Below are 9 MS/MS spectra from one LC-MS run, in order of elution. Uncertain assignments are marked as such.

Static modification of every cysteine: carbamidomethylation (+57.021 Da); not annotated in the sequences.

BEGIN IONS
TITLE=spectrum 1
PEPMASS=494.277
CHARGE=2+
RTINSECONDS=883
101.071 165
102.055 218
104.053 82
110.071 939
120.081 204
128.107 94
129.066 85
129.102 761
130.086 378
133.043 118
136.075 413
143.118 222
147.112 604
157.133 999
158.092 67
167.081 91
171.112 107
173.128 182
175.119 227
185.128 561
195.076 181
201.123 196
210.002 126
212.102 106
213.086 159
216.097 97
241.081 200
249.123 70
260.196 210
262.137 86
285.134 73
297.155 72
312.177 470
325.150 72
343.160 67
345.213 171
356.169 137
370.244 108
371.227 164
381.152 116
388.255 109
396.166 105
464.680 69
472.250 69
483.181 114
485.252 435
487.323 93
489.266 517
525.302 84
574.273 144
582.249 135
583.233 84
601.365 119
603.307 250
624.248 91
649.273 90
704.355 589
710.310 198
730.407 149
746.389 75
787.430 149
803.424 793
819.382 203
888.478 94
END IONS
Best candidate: unidentified

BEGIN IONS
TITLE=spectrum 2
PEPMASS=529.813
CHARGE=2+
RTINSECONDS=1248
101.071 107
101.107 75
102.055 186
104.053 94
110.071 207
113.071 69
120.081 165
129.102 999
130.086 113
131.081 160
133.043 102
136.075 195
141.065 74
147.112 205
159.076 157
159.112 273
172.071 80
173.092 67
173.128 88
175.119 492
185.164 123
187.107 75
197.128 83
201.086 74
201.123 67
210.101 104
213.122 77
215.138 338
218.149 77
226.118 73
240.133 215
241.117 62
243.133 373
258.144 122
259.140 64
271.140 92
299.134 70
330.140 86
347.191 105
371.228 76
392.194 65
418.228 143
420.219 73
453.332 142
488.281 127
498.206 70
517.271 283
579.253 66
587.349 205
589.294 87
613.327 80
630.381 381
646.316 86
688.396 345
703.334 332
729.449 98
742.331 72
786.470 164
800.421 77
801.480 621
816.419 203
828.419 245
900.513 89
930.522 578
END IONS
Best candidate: KEILSNQVK
Posterior probability: 0.90
Molecular formula: C46H83N13O15
Intensity explained: 36%
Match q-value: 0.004
Labelled peaks: 101.071 immonium Q | 101.107 a1 | 102.055 immonium E | 129.102 y1-H2O | 130.086 y1-NH3 | 147.112 y1 | 240.133 b2-H2O | 241.117 b2-NH3 | 258.144 b2 | 330.140 int. SNQ | 371.228 b3 | 488.281 y4 | 688.396 y6 | 801.480 y7 | 930.522 y8

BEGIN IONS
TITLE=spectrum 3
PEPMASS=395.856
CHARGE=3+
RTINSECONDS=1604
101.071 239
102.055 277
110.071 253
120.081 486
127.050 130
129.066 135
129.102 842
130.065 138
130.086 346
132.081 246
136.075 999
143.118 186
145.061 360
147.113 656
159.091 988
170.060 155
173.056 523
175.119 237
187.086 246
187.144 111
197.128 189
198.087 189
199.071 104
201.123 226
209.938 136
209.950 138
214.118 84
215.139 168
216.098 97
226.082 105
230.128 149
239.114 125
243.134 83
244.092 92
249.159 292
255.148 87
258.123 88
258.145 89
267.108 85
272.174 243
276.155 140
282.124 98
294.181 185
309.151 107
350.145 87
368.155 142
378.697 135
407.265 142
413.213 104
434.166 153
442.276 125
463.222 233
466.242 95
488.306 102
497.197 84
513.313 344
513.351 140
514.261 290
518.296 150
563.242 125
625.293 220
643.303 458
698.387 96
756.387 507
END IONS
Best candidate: none found

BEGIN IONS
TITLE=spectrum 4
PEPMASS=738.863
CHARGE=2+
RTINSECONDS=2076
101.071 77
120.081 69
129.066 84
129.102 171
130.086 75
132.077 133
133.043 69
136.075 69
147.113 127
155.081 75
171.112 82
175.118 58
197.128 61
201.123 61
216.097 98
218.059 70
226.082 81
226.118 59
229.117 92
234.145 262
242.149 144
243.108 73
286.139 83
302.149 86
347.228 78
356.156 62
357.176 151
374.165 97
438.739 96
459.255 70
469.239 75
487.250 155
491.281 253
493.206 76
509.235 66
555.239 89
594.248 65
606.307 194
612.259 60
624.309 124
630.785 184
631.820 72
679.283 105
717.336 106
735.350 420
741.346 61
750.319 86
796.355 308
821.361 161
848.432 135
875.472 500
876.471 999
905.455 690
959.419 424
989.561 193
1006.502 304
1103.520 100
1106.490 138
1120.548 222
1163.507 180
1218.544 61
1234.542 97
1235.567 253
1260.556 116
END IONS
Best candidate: no peptide assigned

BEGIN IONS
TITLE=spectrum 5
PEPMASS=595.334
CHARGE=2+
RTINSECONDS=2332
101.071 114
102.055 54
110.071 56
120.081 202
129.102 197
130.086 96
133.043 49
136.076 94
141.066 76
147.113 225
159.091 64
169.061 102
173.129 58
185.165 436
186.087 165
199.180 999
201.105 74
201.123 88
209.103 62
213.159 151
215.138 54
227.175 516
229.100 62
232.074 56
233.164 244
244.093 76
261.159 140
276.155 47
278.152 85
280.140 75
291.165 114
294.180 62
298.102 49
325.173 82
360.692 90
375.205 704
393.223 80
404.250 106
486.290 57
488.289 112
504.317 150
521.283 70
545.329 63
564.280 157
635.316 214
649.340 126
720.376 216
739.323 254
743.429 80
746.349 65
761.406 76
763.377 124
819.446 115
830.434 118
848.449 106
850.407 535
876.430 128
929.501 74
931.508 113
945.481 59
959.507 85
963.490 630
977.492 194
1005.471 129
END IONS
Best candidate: LILSQACLGSK
Posterior probability: 0.99
Molecular formula: C51H92N14O16S
Intensity explained: 42%
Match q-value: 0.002
Labelled peaks: 101.071 immonium Q | 129.102 y1-H2O | 130.086 y1-NH3 | 133.043 immonium C(cam) | 147.113 y1 | 199.180 a2 | 227.175 b2 | 291.165 y3 | 404.250 y4 | 564.280 y5 | 635.316 y6 | 746.349 y7-NH3 | 763.377 y7 | 850.407 y8 | 945.481 y9-H2O | 963.490 y9

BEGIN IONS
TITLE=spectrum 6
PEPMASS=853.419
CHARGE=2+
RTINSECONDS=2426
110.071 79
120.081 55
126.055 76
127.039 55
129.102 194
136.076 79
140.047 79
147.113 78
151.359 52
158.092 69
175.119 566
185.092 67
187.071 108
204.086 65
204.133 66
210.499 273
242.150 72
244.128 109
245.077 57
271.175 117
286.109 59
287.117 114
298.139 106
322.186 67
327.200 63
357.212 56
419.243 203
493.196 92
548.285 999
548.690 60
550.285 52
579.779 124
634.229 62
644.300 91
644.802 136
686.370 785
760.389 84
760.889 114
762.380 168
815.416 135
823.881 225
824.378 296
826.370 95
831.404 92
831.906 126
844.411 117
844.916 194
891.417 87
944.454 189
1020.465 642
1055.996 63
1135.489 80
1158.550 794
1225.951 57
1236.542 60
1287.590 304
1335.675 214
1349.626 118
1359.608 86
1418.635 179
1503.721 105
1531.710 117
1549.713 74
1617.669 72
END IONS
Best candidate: none found

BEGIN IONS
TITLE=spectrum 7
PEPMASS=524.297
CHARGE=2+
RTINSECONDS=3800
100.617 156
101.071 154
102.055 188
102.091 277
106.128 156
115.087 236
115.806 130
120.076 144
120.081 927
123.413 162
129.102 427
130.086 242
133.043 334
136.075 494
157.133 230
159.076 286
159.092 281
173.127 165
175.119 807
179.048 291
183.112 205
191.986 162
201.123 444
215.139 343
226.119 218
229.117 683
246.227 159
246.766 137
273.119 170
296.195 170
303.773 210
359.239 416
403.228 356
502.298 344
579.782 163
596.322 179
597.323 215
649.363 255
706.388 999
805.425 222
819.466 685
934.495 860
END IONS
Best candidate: IDLGFVIDR
Posterior probability: 0.99
Molecular formula: C48H78N12O14
Intensity explained: 48%
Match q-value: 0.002
Labelled peaks: 120.081 immonium F | 175.119 y1 | 201.123 a2 | 229.117 b2 | 273.119 y2-NH3 | 403.228 y3 | 502.298 y4 | 649.363 y5 | 706.388 y6 | 819.466 y7 | 934.495 y8

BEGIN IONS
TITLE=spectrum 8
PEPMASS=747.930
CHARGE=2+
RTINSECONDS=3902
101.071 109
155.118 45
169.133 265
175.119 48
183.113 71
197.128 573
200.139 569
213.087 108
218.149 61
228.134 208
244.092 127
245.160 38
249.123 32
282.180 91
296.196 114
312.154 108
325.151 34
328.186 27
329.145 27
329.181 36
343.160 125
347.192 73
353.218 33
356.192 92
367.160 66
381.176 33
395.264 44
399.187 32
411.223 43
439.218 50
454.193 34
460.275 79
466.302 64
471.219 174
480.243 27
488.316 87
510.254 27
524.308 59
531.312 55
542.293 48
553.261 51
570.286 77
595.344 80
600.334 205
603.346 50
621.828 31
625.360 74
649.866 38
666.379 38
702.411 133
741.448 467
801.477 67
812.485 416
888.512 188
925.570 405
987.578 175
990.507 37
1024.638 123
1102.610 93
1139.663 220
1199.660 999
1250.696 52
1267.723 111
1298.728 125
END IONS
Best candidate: unidentified
Some peaks fit a peptide that may have been co-isolated: VPVPDVSVVDLTVR (2+, m/z 747.93): 175.119 y1 | 197.128 b2 | 296.196 b3 | 488.316 y4 | 603.346 y5 | 702.411 y6 | 801.477 y7 | 888.512 y8 | 987.578 y9 | 1102.610 y10 | 1199.660 y11 | 1298.728 y12

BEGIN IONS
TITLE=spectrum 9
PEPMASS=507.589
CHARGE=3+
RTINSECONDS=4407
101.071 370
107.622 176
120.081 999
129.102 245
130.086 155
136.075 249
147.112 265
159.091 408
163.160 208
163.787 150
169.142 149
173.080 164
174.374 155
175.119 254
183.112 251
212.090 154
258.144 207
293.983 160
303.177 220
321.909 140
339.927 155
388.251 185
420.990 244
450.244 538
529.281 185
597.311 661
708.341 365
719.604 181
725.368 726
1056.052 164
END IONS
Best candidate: no reliable match

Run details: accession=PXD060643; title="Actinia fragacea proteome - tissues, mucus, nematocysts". The sample derives from Actinia fragacea. Recorded for this sample: extract: SDT buffer protein extract, trypsin digest. The digest was prepared with trypsin. Measured on Q Exactive HF.